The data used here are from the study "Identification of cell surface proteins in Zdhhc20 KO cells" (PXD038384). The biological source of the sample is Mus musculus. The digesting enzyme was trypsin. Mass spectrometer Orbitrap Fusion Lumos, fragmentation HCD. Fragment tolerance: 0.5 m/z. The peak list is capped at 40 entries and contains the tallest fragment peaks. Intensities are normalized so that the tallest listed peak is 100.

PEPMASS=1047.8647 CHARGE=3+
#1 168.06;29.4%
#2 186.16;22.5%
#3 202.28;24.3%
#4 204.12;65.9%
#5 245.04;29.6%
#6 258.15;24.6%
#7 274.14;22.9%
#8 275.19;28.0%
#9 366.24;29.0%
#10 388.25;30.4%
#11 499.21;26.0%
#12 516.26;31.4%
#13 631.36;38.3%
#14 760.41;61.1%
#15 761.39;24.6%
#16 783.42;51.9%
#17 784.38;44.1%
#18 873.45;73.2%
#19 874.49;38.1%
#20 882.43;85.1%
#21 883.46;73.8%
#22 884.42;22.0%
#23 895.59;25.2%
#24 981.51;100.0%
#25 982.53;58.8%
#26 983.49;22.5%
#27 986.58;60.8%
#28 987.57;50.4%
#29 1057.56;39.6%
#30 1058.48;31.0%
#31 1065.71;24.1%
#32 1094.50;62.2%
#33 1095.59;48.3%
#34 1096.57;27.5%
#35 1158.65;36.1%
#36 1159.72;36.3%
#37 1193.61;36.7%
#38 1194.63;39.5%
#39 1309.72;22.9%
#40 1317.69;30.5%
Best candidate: VNSLTHMVVIVDENSGESATALLEDQLQK picked at isotope +1 (50%); else VN[Deamidated]SLTHMVVIVDENSGESATALLEDQLQK (35%)
Precursor neutral mass: 3140.572 Da (M+1 peak)
Fragment ions for the leading candidate:
- 275.19: y2+
- 388.25: y3+
- 516.26: y4+
- 631.36: y5+
- 760.41: y6+
- 873.45: y7+
- 986.58: y8+
- 1057.56: y9+
- 1158.65: y10+
- 783.42: b7+
- 882.43: b8+
- 981.51: b9+
- 1094.50: b10+
- 1193.61: b11+
- 499.21: y4-NH3+
- 186.16: a2+
- 258.15: y2-NH3+ or b5++
- 761.39: y6+ M+1
- 874.49: y7+ M+1
- 982.53: b9+ M+1
- 1058.48: y9+ M+1
- 1095.59: b10+ M+1